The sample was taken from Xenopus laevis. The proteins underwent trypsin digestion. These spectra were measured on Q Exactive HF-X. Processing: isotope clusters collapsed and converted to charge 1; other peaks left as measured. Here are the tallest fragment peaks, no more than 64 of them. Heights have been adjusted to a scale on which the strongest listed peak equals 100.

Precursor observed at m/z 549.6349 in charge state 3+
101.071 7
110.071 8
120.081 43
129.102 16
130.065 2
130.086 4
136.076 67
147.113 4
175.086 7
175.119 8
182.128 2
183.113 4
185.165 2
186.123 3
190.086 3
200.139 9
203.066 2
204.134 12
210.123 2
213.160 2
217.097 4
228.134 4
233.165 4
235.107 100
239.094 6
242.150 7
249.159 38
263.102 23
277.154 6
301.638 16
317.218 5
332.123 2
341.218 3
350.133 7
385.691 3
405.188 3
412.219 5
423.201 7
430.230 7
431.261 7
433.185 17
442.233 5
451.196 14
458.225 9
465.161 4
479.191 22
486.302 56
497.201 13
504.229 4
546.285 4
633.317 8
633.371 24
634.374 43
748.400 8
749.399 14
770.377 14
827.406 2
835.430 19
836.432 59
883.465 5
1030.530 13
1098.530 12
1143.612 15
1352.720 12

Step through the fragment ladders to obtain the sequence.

Precursor m/z = 549.6349, charge = 3+, neutral mass = 1645.883 Da.

y ladder, read from the C-terminal end, beginning with water plus a proton (19.018):
y1 147.113: +128.095 = K
y2 204.134: +57.021 = G
y3 317.218: +113.084 = L/I
y4 431.261: +114.043 = N
y5 546.285: +115.024 = maybe D
y6 633.317: +87.032 = S
y7 770.377: +137.060 = H
y8 883.465: +113.088 = L/I
y9 1030.530: +147.065 = F
y10 1143.612: +113.082 = L/I
From: last y ion; to: whole peptide (MH+); difference: 503.28 = a gap (residues unknown)

The steps fix {503.28}LFLHS{115.024}NLGK, where a mass stands for residues that they leave open. Each L may be isoleucine.

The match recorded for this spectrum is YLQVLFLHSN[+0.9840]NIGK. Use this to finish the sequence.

503.28: YLQV, 503.274 by calculation
115.024: N[+0.9840], 115.027 by calculation
The whole peptide comes to 1645.883 Da, against 1645.883 measured.

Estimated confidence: very likely, 95%
Interpreted peaks:
- Imm-Q, 101.071
- Imm-H, 110.071
- Imm-F, 120.081
- y1-H2O, 129.102
- y1-NH3, 130.086
- Imm-Y, 136.076
- y1, 147.113
- y2-H2O, 186.123
- y2, 204.134
- a2, 249.159
- b2, 277.154
- y3, 317.218
- internal LQV, 341.218
- y7²⁺, 385.691
- y4, 431.261
- y8²⁺, 442.233
- y5, 546.285
- y6, 633.317
- y7, 770.377
- y8, 883.465
- y9, 1030.530
- y10, 1143.612
- y12-H2O, 1352.720